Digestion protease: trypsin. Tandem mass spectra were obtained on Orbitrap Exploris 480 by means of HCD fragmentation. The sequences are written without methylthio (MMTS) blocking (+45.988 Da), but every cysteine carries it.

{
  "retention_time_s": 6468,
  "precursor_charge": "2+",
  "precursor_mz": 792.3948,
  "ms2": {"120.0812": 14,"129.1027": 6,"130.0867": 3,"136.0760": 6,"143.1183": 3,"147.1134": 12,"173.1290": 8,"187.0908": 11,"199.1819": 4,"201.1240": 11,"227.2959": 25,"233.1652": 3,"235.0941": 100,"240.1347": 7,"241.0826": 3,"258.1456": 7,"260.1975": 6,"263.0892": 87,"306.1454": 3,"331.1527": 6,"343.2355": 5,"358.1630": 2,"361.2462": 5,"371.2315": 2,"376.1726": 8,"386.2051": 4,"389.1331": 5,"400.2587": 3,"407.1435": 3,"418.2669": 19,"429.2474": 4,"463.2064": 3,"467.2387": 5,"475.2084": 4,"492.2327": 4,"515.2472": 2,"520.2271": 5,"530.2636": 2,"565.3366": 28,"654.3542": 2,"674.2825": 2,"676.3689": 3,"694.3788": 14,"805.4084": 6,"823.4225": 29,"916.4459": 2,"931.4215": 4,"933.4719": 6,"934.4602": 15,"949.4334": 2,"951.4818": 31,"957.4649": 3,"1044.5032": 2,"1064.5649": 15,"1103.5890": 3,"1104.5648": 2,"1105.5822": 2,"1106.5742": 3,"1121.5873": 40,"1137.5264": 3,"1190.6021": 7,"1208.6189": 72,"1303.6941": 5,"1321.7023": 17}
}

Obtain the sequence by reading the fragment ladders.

The precursor, m/z 792.3948 with charge state 2+, has neutral mass 1582.775 Da.

y-ion ladder, read starting at the C-terminus, from H2O plus a proton (19.018):
y1 147.1134: +128.0956 = K
y2 260.1975: +113.0841 = L/I
y3 361.2462: +101.0487 = T
y4 418.2669: +57.0207 = G
y5 565.3366: +147.0697 = F
y6 694.3788: +129.0422 = E
y7 823.4225: +129.0437 = E
y8 951.4818: +128.0593 = Q
y9 1064.5649: +113.0831 = L/I
y10 1121.5873: +57.0224 = G
y11 1208.6189: +87.0316 = S
y12 1321.7023: +113.0834 = L/I
Step from the last y ion to MH+: 262.08 = possibly C(+45.99) + L/I, or D + F, or D + M(+15.99), or M + M (order not shown)

b series, reading in from the N-terminus, initial value a proton (1.007):
b2 263.0892: +262.0819 = possibly C(+45.99) + L/I, or D + F, or D + M(+15.99), or M + M (order not shown)
b3 376.1726: +113.0834 = L/I
b4 463.2064: +87.0338 = S
b5 520.2271: +57.0207 = G

So far the sequence reads [gap 262.0819]LSGLQEEFGTLK, with masses in place of the unread parts. Read L as L or I.

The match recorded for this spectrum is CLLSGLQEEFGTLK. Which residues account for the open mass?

262.0819 Da is C[+45.9877]L, whose residues add up to 262.081.
The peptide's calculated mass is 1582.774 Da.

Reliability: secure, 99%
Fragment assignments:
- y1, 147.1134
- y2, 260.1975
- y3, 361.2462
- y4, 418.2669
- y5, 565.3366
- y6, 694.3788
- y7, 823.4225
- y8, 951.4818
- y9, 1064.5649
- y10, 1121.5873
- y11, 1208.6189
- y12, 1321.7023
- b2, 263.0892
- b3, 376.1726
- b4, 463.2064
- b5, 520.2271
- y1-18, 129.1027
- y1-17, 130.0867
- y3-18, 343.2355
- y4-18, 400.2587
- y6-18, 676.3689
- y7-18, 805.4084
- y8-18, 933.4719
- y8-17, 934.4602
- y8-18(2+), 467.2387
- y10-17, 1104.5648
- y11-18, 1190.6021
- y12-18, 1303.6941
- b3-18, 358.1630
- a2, 235.0941
- a5, 492.2327
- internal LS-28, 173.1290
- internal LS, 201.1240
- internal LSG-18, 240.1347
- internal LSG, 258.1456
- internal FGT, 306.1454
- internal LLSG, 371.2315
- internal SGLQ, 386.2051
- immonium F, 120.0812